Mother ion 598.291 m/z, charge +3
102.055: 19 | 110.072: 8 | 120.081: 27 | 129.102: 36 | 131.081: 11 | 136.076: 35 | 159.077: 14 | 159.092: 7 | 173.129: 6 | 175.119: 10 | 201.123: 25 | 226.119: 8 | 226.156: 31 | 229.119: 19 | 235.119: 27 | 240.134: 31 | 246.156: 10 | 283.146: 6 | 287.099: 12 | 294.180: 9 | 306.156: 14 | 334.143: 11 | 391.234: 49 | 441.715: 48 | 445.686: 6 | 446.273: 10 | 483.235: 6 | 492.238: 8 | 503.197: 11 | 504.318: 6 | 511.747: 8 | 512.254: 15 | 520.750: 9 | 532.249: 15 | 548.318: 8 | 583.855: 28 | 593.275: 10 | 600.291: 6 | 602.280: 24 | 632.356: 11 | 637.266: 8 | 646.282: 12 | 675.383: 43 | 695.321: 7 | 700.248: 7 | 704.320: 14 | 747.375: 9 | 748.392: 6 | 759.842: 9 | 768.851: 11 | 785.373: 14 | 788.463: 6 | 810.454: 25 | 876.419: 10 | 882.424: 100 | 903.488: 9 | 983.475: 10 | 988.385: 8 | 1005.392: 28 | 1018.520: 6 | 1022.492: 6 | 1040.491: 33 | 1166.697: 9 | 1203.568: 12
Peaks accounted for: 294.18 [y2 +KF], 391.23 [y3 +P], 504.32 [y4 +L], 675.38 [y6 +GN], 788.46 [y7 +I], 903.49 [y8 +D], 1018.52 [y9 +D], 235.12 [b2 +PH], 306.16 [b3 +A], 532.25 [b5 +PE], 445.69 [b8^2 +NED], 1005.39 [b9 +D], 503.20 [b9^2], 102.06 [immonium E], 110.07 [immonium H], 120.08 [immonium F]
Sequences that fit:
* PHAPENEDDIGNLPKF	99%
Molecular formula: C79H117N21O27
Monoisotopic mass: 1791.8428 Da
Taxon: Akkermansia muciniphila
Neutral mass: 1791.851 Da

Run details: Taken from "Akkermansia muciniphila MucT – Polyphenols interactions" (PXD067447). Species of origin: Akkermansia muciniphila ATCC BAA-835. Sample details: strain: MucT (ATCC BAA-835); material: cells; medium: basal medium; treatment: vehicle control; time: 21 h. enzyme=trypsin. The mass spectrometer used was Orbitrap Exploris 480, with HCD as the fragmentation method.